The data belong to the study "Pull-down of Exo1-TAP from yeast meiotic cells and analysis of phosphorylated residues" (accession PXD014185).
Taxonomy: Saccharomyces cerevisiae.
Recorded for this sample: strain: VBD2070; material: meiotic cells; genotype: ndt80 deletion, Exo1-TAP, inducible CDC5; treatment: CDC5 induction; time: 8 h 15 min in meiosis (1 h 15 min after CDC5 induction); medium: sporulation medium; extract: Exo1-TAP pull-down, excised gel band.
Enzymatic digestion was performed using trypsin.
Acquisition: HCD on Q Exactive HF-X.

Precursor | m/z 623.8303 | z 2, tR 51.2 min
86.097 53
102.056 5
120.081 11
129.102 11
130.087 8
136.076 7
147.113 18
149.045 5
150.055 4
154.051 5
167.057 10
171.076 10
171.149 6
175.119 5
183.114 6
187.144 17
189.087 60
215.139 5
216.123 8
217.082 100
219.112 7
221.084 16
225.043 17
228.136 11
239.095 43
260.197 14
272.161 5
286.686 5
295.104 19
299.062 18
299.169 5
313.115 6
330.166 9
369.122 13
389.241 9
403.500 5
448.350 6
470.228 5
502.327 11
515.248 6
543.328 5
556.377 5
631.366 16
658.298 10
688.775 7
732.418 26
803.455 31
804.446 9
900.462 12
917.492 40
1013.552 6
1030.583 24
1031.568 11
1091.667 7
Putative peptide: SELNATEIELK
Conf.: 0.99
Next best: none close
Modified residues: none | Chemical formula: C53H91N13O21 | Calculated monoisotopic mass: 1245.6452 Da | Precursor mass error: +0.6 ppm | Matched intensity: 59% | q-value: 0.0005 | Observed mass: 1245.646 Da
Labelled peaks: imm. L/I = 86.097; imm. E = 102.056; y1-H2O = 129.102; y1-NH3 = 130.087; y1 = 147.113; a2 = 189.087; b2 = 217.082; internal LN = 228.136; y2 = 260.197; b3 = 330.166; y3 = 389.241; y4 = 502.327; b5 = 515.248; y5 = 631.366; y6 = 732.418; y7 = 803.455; y8-NH3 = 900.462; y8 = 917.492; y9-NH3 = 1013.552; y9 = 1030.583